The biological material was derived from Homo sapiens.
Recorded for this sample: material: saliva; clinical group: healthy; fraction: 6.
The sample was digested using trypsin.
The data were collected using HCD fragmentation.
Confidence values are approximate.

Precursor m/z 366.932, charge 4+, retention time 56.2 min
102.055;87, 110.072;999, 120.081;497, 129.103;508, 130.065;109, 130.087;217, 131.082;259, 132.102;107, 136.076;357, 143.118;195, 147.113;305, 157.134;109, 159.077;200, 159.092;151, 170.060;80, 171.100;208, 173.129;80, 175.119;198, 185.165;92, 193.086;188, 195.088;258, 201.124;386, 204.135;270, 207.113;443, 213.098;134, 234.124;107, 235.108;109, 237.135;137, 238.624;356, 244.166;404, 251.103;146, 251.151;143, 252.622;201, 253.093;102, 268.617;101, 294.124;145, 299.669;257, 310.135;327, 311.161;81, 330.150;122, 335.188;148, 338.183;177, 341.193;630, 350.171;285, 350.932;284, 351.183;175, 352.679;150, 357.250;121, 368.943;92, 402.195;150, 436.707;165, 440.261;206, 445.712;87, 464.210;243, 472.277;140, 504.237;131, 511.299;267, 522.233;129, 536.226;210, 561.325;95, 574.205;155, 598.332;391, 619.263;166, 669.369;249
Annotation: 110.072 Imm-H, 129.103 y1-H2O, 130.087 y1-NH3, 147.113 y1, 159.092 Imm-W, 171.100 y3^2+, 204.135 y2, 299.669 y6^2+, 335.188 y7^2+, 341.193 y3, 350.932 precursor-CH4SO^4+, 351.183 precursor-CH4SO^4+ 13C, 440.261 y4, 504.237 b4-CH4SO, 511.299 y5, 536.226 int PWHD, 598.332 y6, 619.263 b5-CH4SO, 669.369 y7
Plausible peptides: {"M(ox)PWHDIASAVHGK": 0.98}
Modifications: oxidation on M1
Chemical formula: C65H97N19O18S
Bonds covered: 7 of 12
Protein match: Phospholipase D1 (PLD1, Q13393)
Measured neutral mass: 1463.699 Da
Order not fixed by the main ion series: M1-I6